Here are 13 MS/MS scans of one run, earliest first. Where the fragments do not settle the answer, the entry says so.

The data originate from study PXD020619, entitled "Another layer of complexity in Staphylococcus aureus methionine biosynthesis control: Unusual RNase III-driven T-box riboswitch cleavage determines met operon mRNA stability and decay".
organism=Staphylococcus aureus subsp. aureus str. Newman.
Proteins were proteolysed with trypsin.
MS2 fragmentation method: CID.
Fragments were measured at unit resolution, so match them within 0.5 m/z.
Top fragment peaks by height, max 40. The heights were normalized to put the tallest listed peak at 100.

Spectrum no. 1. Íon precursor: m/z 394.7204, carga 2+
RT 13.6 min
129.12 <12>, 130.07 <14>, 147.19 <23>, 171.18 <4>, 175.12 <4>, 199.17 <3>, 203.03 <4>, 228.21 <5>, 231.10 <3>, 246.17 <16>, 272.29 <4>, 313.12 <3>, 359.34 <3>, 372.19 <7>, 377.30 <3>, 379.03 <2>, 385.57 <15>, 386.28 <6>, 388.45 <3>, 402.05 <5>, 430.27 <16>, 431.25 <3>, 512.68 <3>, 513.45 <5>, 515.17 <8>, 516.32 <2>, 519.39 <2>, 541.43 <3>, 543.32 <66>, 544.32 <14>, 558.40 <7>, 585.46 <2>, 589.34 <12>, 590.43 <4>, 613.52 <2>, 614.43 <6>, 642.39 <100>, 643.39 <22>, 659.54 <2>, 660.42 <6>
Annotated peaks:
y1	147.19
y2	246.17
y3	359.34
y5	558.40
b2	231.10
b5	543.32
b6	642.39
y1-18	129.12
y1-17	130.07
y2-18	228.21
y5-17	541.43
a6	614.43
b4 or y4	430.27
prec-18(2+)	385.57
b5 M+1	544.32
b6 M+1	643.39
Rank 1: M[+15.9949]T[-18.0106]QALVK - good
Molecular formula: C34H61N9O10S; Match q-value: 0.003; Protein match: Elongation factor G (fusA, A6QEJ9); Organism: Staphylococcus aureus; Order not fixed by the main ion series: M1-T2, Q3-A4

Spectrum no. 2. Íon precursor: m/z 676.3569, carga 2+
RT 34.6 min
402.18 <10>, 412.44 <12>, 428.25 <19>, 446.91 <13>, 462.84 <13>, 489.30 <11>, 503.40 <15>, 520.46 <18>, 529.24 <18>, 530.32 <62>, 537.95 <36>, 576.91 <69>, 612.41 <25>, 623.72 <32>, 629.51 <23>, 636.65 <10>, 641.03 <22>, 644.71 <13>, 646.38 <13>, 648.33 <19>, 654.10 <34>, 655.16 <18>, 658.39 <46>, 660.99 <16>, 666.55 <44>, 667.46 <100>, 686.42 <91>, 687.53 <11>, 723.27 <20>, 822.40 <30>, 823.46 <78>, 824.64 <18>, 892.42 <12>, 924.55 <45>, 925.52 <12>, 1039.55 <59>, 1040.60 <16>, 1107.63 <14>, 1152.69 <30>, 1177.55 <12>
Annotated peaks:
y4	402.18
y6	530.32
y7	629.51
y8	686.42
y9	823.46
y9(2+)	412.44
y10	924.55
y10(2+)	462.84
y11	1039.55
y11(2+)	520.46
y12	1152.69
y12(2+)	576.91
b4	428.25
b5	529.24
b7	723.27
b8	822.40
b13	1177.55
b6-18	648.33
y7-17 or y13(2+)	612.41
prec-18(2+)	667.46
y8 M+1	687.53
y9 M+1	824.64
y10 M+1	925.52
y11 M+1	1040.60
Rank 1: [+57.0215]-AAIDTHGVGAGAVR - fair

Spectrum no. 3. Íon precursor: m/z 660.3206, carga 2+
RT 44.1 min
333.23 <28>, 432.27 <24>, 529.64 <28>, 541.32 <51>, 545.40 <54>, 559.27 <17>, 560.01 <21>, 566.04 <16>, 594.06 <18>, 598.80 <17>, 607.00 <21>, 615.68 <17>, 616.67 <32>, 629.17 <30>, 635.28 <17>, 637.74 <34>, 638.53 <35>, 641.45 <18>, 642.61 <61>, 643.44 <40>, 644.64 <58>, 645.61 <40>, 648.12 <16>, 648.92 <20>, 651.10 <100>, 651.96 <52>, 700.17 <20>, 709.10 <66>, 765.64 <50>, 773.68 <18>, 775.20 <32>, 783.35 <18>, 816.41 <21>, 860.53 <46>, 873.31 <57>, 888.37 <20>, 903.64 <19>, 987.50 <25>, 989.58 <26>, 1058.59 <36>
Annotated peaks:
y3	333.23
y4	432.27
y5	545.40
y6	644.64
y8	860.53
y9	989.58
b8	888.37
b9	987.50
b10	1058.59
prec-18(2+)	651.10
Rank 1: SGE[+57.0215]ESEVLVADK - speculative; else [+57.0215]-SGEESEVLVADK - speculative
The site of the modification is ambiguous.

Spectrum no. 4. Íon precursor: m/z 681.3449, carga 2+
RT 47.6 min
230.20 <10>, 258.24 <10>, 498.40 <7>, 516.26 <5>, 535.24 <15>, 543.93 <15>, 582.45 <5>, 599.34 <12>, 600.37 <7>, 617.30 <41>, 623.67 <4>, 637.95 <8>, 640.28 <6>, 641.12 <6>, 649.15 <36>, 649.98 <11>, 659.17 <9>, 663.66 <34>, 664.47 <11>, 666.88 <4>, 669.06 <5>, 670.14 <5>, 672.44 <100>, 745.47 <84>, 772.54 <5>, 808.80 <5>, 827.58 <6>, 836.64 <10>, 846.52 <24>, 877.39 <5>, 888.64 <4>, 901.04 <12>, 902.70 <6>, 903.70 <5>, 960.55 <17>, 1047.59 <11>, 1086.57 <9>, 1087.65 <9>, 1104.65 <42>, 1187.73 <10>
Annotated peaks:
y4	535.24
y6	745.47
y7	846.52
y8	960.55
y9	1047.59
y10	1104.65
b2	258.24
b5	516.26
b6	617.30
b8	827.58
b11	1187.73
y10-18	1086.57
y10-18(2+)	543.93
b5-18	498.40
b6-18	599.34
a2	230.20
prec-18(2+)	672.44
Rank 1: [+57.0215]-SLGSNTPINM[+15.9949]VR - tentative

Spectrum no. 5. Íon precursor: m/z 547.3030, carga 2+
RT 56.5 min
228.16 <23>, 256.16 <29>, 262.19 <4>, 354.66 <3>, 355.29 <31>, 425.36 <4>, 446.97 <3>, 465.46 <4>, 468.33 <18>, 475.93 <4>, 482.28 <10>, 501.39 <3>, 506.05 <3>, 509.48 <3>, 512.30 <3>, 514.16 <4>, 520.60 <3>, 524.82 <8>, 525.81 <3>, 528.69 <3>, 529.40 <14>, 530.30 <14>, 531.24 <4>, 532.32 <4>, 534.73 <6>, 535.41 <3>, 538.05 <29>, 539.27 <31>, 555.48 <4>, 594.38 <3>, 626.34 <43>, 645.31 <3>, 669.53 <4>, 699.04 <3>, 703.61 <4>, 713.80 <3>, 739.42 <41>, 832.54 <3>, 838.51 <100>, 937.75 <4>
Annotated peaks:
y2	262.19
y3	425.36
y4	482.28
y5	539.27
y6	626.34
y7	739.42
y8	838.51
b2	256.16
b3	355.29
b4	468.33
b5	555.48
b7	669.53
b8	832.54
b6-18	594.38
a2	228.16
prec-18(2+)	538.05
Rank 1: [+57.0215]-VVVLSGGYSR - good
Molecular formula: C48H80N14O15; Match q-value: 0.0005; Protein match: Fructose-bisphosphate aldolase class 1 (fda, A6QK93); Organism: Staphylococcus aureus; Order not fixed by the main ion series: V1-V2, S9-R10

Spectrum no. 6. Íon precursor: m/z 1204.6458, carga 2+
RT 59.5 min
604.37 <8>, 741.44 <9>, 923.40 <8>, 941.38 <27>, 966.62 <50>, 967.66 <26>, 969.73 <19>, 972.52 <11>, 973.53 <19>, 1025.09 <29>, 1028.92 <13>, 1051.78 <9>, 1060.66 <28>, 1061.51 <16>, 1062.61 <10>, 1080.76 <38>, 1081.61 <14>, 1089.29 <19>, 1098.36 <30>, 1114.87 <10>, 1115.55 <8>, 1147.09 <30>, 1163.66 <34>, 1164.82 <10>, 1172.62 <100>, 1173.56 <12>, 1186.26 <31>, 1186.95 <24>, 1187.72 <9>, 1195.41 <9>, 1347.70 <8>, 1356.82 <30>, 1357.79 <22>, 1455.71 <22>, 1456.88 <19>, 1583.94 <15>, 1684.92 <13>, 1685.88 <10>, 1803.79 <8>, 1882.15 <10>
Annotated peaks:
y5	604.37
y6	741.44
y8	966.62
y9	1080.76
y11	1356.82
y12	1455.71
y13	1583.94
y14	1684.92
y16(2+)	941.38
y17(2+)	969.73
y19(2+)	1098.36
b10	1051.78
y19-18(2+)	1089.29
prec-18(2+)	1195.41
y8 M+1	967.66
y9 M+1	1081.61
y11 M+1	1357.79
y12 M+1	1456.88
y14 M+1	1685.88
Rank 1: VIEQGPVTQVFENPQHTVTKR isolated at M+1 - good
Molecular formula: C106H171N31O33; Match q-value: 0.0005; Protein match: ABC transporter ATP-binding protein (NWMN_0780, A0A0H3K7P8); Organism: Staphylococcus aureus; Order not fixed by the main ion series: V1-I2, E3-Q4, P6-V7, F11-E12, P14-Q15, T17-R21

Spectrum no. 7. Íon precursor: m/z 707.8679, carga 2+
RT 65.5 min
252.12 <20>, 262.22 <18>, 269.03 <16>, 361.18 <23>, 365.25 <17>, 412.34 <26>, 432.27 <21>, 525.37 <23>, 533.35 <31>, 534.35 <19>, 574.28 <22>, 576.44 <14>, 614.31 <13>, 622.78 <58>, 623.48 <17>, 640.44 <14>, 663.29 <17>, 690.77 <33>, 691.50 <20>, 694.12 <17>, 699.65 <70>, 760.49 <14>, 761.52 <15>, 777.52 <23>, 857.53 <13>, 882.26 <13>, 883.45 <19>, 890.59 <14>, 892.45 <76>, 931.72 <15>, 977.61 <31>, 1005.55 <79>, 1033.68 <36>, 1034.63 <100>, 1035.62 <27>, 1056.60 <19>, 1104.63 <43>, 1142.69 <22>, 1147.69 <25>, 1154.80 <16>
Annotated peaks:
y2	262.22
y4	432.27
y5	533.35
y7	760.49
y10	1033.68
y12(2+)	622.78
b2	269.03
b8	882.26
b2-17	252.12
b3-17	365.25
Rank 1: [+57.0215]-NPIGSENITGISR - tentative

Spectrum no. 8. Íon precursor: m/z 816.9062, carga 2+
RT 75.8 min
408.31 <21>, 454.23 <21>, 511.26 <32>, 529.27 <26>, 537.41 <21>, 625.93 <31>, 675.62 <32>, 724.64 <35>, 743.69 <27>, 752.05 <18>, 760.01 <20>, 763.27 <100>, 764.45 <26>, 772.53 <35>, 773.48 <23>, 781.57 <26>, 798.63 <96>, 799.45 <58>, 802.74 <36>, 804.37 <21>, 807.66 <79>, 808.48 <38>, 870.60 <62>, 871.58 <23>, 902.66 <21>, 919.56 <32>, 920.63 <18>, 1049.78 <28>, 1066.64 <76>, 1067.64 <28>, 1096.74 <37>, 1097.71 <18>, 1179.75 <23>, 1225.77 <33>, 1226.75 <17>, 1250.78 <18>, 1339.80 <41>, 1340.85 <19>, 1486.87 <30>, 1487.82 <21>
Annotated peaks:
y3	408.31
y4	537.41
y7	919.56
y8	1066.64
y9	1179.75
y10	1250.78
y10(2+)	625.93
y11(2+)	675.62
b5	454.23
b8	870.60
b10	1096.74
b11	1225.77
b12	1339.80
b13	1486.87
y7-17	902.66
prec-18(2+)	807.66
b8 M+1	871.58
y7 M+1	920.63
y8 M+1	1067.64
b10 M+1	1097.71
b11 M+1	1226.75
b12 M+1	1340.85
b13 M+1	1487.82
Rank 1: D[-18.0106]GEVALFRPEENFK - tentative; else DGE[-18.0106]VALFRPEENFK - tentative
The site of the modification is ambiguous.
Protein match: Probable branched-chain-amino-acid aminotransferase (ilvE, P63512); Organism: Staphylococcus aureus

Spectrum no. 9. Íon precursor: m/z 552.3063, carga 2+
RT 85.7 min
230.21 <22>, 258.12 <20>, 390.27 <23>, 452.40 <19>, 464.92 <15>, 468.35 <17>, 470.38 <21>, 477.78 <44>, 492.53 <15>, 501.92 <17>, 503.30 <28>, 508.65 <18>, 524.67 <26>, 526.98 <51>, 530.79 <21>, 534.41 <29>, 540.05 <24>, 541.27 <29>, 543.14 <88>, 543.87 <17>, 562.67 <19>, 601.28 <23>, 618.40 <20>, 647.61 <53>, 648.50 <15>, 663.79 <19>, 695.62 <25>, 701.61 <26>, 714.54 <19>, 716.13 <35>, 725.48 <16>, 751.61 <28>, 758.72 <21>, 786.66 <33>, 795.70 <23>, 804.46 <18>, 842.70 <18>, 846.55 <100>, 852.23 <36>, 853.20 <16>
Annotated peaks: none
Rank 1: no confident match

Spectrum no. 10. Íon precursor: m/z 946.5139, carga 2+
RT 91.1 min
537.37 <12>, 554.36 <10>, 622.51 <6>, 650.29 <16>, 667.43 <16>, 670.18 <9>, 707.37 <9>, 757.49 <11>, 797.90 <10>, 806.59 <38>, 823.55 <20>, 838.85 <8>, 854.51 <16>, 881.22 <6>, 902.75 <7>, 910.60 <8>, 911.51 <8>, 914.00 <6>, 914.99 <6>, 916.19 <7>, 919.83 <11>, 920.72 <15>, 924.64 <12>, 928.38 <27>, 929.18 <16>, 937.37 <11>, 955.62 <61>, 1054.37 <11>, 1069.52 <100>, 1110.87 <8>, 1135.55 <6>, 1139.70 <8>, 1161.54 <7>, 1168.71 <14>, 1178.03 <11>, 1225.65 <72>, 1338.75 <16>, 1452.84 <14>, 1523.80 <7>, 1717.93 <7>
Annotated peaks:
y7	757.49
y9	955.62
y10	1069.52
y11	1168.71
y12	1225.65
y13	1338.75
y14	1452.84
y15	1523.80
y16(2+)	797.90
y17(2+)	854.51
b6	554.36
b7	667.43
b9	823.55
b12	1135.55
b18	1717.93
b6-17	537.37
b7-17	650.29
b8-17	707.37
b9-17	806.59
b10-17	920.72
y13(2+) or y6	670.18
Rank 1: AIIAANLGVNPTSD[-18.0106]GEVIR - tentative; else AIIAANLGVNPTSDGE[-18.0106]VIR - speculative; else AIIAANLGVNPTS[-18.0106]DGEVIR - speculative
The site of the modification is ambiguous.
Protein match: Ribosome-recycling factor (frr, A6QGF9); Organism: Staphylococcus aureus

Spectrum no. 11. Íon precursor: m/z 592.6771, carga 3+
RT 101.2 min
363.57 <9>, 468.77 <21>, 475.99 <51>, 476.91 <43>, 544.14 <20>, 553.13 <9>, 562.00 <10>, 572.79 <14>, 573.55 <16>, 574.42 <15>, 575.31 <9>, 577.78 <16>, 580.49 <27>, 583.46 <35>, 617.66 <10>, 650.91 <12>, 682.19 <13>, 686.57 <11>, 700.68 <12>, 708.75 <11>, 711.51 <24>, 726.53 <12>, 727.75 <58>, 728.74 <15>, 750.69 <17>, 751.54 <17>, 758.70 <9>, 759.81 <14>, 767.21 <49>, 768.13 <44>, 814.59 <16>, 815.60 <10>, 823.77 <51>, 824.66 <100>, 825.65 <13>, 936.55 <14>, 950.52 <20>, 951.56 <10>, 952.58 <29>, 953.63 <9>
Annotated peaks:
y3	475.99
y5	726.53
y7	952.58
y9(2+)	562.00
b7	711.51
b12(2+)	650.91
b13(2+)	700.68
y14(2+) or b8	824.66
y7 M+1	953.63
Rank 1: KLGIELGIPEHLVW[+15.9949]R - fair

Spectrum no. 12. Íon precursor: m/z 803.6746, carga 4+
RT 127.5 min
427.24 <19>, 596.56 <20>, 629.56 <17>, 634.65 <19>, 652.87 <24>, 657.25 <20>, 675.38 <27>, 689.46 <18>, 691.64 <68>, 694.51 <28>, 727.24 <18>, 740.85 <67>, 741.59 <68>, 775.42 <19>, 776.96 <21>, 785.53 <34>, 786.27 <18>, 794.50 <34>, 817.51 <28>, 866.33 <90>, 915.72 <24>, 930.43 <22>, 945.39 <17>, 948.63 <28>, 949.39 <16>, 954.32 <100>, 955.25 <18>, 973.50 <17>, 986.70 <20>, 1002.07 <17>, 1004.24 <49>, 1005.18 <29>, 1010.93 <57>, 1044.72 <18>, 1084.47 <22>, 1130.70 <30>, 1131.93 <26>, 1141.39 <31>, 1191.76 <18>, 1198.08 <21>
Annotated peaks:
y6	689.46
y8	930.43
y9	1044.72
y10	1191.76
y10(2+)	596.56
y11(2+)	652.87
y15(2+)	866.33
y16(2+)	915.72
y17(2+)	973.50
y25(3+)	948.63
b10	1130.70
b11(2+)	634.65
b13(2+)	741.59
b17(2+)	954.32
b18(2+)	1010.93
b19(2+)	1084.47
b20(2+)	1141.39
b21(2+)	1198.08
y4-18	427.24
b18-18(2+)	1002.07
y7 or y14(2+)	817.51
Rank 1: RPDLTFATLDHN[+0.9840]VPTIDIFNIKDEIANK - tentative; else RPDLTFATLDHNVPTIDIFNIKDEIANK isolated at M+1 - speculative
Either deamidation, or the instrument picked a heavier isotope.

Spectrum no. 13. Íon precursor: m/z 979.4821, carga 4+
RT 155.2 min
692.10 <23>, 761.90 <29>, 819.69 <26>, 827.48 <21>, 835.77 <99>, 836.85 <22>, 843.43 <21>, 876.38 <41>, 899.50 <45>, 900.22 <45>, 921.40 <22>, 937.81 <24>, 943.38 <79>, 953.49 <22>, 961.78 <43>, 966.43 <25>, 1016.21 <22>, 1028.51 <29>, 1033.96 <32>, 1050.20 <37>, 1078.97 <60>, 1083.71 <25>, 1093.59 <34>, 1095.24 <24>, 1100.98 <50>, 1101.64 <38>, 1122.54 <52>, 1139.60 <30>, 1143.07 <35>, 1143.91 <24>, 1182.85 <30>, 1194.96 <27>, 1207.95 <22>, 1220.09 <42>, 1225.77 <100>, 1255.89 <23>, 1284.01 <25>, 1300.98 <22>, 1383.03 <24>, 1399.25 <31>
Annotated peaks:
y9	1101.64
y20(2+)	1078.97
y21(2+)	1122.54
b14(2+)	692.10
y8-17	921.40
b11-18	1093.59
b19-18(2+)	899.50
b22-18(2+) or y19(2+)	1050.20
Rank 1: QAIDAGVDIIDTAVASMSGLTSQPSANSLYYALN[+0.9840]GFPR - tentative